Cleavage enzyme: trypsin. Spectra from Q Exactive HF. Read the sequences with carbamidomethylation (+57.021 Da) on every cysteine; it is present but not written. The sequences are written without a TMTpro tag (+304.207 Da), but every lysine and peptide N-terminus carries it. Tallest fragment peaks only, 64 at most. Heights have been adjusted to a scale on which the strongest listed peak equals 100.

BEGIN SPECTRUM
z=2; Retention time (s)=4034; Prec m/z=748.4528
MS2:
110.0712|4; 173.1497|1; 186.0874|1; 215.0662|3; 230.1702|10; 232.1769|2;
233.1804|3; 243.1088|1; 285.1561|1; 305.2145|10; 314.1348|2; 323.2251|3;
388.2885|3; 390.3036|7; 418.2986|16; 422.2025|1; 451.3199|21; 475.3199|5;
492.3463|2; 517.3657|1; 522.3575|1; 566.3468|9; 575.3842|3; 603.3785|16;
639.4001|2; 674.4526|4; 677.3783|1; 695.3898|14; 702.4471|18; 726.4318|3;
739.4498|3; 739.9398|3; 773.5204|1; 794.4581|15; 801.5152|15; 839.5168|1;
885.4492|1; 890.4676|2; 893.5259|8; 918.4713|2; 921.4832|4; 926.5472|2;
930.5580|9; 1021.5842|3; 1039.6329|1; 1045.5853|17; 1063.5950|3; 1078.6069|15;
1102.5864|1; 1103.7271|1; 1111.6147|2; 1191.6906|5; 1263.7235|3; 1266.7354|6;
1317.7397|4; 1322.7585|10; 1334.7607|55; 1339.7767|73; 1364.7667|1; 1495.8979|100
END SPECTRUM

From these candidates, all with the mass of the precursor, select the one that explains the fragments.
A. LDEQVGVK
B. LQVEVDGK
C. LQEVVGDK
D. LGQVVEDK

LGQVVEDK, listed as D. b and y ions matched in the spectrum: 4 for A, 4 for B, 6 for C and 14 for D.

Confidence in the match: 0.99
Marked peaks: y1 +K 451.3199, y2 +D 566.3468, y3 +E 695.3898, y4 +V 794.4581, y5 +V 893.5259, y6 +Q 1021.5842, y7 +G 1078.6069, b1 +L 418.2986, b2 +G 475.3199, b3 +Q 603.3785, b4 +V 702.4471, b5 +V 801.5152, b6 +E 930.5580, b7 +D 1045.5853, y3-H2O 677.3783, a1 390.3036, a3 575.3842, a4 674.4526, a5 773.5204, p-H2O²⁺ 739.4498, p-NH3²⁺ 739.9398, p 1495.8979, int GQV 285.1561, intact tag 305.2145